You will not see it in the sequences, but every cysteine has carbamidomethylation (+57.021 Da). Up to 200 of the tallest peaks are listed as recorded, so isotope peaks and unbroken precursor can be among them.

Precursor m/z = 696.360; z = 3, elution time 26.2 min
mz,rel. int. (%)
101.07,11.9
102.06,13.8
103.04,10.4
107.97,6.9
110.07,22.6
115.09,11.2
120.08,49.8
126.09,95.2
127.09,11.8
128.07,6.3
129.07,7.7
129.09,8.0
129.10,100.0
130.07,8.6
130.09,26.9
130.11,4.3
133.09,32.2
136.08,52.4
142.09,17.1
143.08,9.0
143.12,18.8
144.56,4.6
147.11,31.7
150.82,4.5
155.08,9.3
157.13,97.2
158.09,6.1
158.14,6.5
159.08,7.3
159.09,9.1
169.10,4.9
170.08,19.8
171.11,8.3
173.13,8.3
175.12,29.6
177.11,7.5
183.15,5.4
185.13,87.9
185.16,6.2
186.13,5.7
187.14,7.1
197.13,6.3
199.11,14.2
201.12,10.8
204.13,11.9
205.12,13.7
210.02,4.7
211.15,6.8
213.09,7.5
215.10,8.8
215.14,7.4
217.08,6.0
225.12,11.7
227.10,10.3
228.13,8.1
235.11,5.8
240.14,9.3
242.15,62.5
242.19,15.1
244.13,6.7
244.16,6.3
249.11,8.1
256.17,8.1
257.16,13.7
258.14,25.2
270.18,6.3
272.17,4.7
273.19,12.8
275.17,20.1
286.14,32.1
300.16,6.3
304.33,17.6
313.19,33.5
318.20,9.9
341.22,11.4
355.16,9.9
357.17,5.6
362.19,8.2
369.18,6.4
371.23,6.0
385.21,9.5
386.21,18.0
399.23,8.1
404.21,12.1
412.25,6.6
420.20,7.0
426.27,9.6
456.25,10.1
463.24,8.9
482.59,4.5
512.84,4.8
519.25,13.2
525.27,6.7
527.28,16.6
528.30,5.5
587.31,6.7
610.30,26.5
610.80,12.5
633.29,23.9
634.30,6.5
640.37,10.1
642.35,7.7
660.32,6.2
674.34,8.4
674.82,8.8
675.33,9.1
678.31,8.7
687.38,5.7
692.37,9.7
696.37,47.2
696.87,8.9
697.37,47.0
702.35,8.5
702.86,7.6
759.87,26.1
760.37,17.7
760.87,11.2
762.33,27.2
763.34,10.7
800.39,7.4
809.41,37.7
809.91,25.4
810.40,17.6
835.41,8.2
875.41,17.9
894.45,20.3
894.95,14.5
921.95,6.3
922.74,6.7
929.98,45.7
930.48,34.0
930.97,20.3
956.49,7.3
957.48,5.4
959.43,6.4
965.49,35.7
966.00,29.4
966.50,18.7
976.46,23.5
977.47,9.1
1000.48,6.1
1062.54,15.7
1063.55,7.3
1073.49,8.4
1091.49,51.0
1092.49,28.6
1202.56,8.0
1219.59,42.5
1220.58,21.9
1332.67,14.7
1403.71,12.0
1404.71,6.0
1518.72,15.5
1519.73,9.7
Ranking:
1) LAAK[Malonyl]VDAIKDTLENDEQK (99%)
Modifications: malonylation on K4
Calculated mass: 2086.0430 Da
Matched intensity: 46%
Bond coverage: 16 of 17
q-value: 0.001
Labelled peaks: 101.07 is immonium Q, 102.06 is immonium E, 129.10 is y1-H2O, 130.09 is y1-NH3, 130.11 is y1-H2O 13C, 147.11 is y1, 157.13 is a2, 158.14 is a2 13C, 185.13 is b2, 186.13 is b2 13C, 256.17 is b3, 257.16 is y2-H2O, 258.14 is y2-NH3, 275.17 is y2, 286.14 is int. VDA, 300.16 is int. DAI, 357.17 is int. AAK[Malonyl], 385.21 is int. AK[Malonyl]V, 386.21 is y3-H2O, 399.23 is int. VDAI, 404.21 is y3, 456.25 is int. AAK[Malonyl]V, 519.25 is y4, 610.30 is y10²⁺, 610.80 is y10²⁺ 13C, 633.29 is y5, 634.30 is y5 13C, 696.37 is prec³⁺, 702.35 is y12²⁺, 702.86 is y12²⁺ 13C, 759.87 is y13²⁺, 760.37 is y13²⁺ 13C, 760.87 is y13²⁺ 13C2, 762.33 is y6, 763.34 is y6 13C, 800.39 is y14-H2O²⁺, 809.41 is y14²⁺, 809.91 is y14²⁺ 13C, 810.40 is y14²⁺ 13C2, 875.41 is y7, 959.43 is y8-NH3, 976.46 is y8, 977.47 is y8 13C, 1073.49 is y9-H2O, 1091.49 is y9, 1092.49 is y9 13C, 1202.56 is y10-NH3, 1219.59 is y10, 1220.58 is y10 13C, 1332.67 is y11, 1403.71 is y12, 1404.71 is y12 13C, 1518.72 is y13, 1519.73 is y13 13C

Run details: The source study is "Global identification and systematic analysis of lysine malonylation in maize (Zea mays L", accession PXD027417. The sample was sourced from Zea mays. The sample: strain: Qingnong-11; material: young leaves; time: four-leaf stage; setting: greenhouse, 25 °C; extract: anti-malonyllysine antibody enrichment of tryptic peptides. Protein digestion was performed with trypsin. Instrument used: Q Exactive Plus. Fragmentation used: HCD.